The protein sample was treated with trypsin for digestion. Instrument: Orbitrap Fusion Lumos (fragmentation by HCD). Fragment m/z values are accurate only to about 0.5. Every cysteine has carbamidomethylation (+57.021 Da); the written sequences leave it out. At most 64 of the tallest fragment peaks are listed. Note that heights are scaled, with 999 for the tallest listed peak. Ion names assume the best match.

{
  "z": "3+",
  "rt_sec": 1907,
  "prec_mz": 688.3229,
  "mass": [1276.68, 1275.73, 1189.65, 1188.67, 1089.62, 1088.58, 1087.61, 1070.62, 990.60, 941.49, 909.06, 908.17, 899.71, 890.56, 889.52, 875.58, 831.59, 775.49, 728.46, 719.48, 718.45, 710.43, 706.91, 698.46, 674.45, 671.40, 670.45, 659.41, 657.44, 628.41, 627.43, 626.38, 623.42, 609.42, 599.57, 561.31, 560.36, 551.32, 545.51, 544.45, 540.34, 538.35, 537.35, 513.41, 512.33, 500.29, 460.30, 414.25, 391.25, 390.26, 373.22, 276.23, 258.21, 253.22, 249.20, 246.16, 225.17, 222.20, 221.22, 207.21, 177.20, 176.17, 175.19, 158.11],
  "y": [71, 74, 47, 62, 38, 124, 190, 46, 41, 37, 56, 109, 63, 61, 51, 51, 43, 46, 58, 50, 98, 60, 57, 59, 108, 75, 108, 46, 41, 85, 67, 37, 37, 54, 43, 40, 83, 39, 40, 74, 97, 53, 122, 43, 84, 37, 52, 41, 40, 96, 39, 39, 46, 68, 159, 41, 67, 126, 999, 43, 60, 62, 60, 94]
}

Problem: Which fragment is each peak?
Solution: 276.23 (y2), 390.26 (y3), 537.35 (y4), 674.45 (y5), 775.49 (y6), 889.52 (y7), 990.60 (y8), 1087.61 (y9), 544.45 (y9^2), 1188.67 (y10), 1275.73 (y11), 706.91 (y12^2), 908.17 (y16^2), 249.20 (b2), 875.58 (b8), 258.21 (y2-H2O), 373.22 (y3-NH3), 657.44 (y5-NH3), 221.22 (a2), 623.42 (a6), 538.35 (y4+i), 1088.58 (y9+i), 1189.65 (y10+i), 1276.68 (y11+i)

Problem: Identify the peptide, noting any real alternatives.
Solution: TFSSLDHSTPTNTHFNEK (0.99)